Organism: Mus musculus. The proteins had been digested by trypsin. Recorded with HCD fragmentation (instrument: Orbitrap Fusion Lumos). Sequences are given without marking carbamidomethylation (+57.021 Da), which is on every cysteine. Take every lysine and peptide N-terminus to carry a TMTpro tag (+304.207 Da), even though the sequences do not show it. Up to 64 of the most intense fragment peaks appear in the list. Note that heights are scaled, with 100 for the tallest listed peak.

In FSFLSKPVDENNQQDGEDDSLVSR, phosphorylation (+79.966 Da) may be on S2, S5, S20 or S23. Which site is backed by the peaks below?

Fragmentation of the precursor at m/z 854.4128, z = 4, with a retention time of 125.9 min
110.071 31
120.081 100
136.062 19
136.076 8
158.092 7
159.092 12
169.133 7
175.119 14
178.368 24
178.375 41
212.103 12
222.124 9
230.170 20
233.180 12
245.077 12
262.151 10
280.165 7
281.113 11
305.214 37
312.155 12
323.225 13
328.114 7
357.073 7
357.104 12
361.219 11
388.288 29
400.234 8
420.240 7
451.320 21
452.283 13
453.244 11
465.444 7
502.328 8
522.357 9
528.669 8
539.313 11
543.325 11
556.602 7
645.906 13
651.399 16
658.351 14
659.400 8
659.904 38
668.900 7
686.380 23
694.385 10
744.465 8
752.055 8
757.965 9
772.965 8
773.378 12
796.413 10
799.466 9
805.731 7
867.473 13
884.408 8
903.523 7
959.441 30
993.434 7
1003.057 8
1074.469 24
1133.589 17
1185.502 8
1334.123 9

y2 at 262.151 and y3 at 361.219: consistent with S20, not with S23. The signal assigned to b6 2+ at 659.904 and b8 2+ at 757.965 is compatible with S20 and not with S5. Looking at b2 at 539.313, b6 2+ at 659.904 and b3 at 686.380, the match is with S20, not with S2. The peptide is FSFLSKPVDENNQQDGEDDS[+79.9663]LVSR; the site is S20.

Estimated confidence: 0.98
Fragment matches: 120.081: Imm-F; 158.092: y1-NH3; 175.119: y1; 262.151: y2; 305.214: whole tag; 312.155: internal PVD; 361.219: y3; 452.283: b1; 539.313: b2; 543.325: y5-H3PO4; 658.351: y6-H3PO4; 659.904: b6 2+; 686.380: b3; 757.965: b8 2+; 773.378: y7-H3PO4; 799.466: b4; 959.441: y22 3+; 1074.469: y10-H3PO4